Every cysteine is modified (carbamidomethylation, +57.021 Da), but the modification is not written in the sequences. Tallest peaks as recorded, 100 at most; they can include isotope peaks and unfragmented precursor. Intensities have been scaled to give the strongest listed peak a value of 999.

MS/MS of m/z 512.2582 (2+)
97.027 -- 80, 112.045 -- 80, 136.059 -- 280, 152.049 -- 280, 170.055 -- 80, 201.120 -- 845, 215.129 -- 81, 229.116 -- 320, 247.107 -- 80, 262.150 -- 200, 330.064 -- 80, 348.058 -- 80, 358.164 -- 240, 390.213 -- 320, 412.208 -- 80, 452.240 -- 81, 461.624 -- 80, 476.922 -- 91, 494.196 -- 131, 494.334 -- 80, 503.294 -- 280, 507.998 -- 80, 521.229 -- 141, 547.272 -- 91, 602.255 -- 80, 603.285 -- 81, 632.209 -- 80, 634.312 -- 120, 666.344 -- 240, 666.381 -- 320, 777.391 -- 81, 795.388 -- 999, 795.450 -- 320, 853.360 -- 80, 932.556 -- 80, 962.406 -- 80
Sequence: DIEYLQSR
Confidence: firm
Formula: C44H70N12O16 | Theoretical neutral mass: 1022.5033 Da | Error: -1.4 ppm | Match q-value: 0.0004 | Protein match: UDP-3-O-acyl-N-acetylglucosamine deacetylase (lpxC, P0A727) | Residues: 197-204 | Residues the ladder does not order: D1-I2, S7-R8
Marked peaks: 201.12 (a2); 229.12 (b2); 262.15 (y2); 358.16 (b3); 390.21 (y3); 503.29 (y4); 521.23 (b4); 634.31 (b5); 666.34 (y5); 777.39 (y6-18); 795.39 (y6)

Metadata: The sample is from Escherichia coli. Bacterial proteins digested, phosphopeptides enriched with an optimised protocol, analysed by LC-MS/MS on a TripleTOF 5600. Experimental condition: extract: phosphopeptide enrichment. Digestion enzyme: trypsin. Tandem mass spectra were obtained on TripleTOF 5600.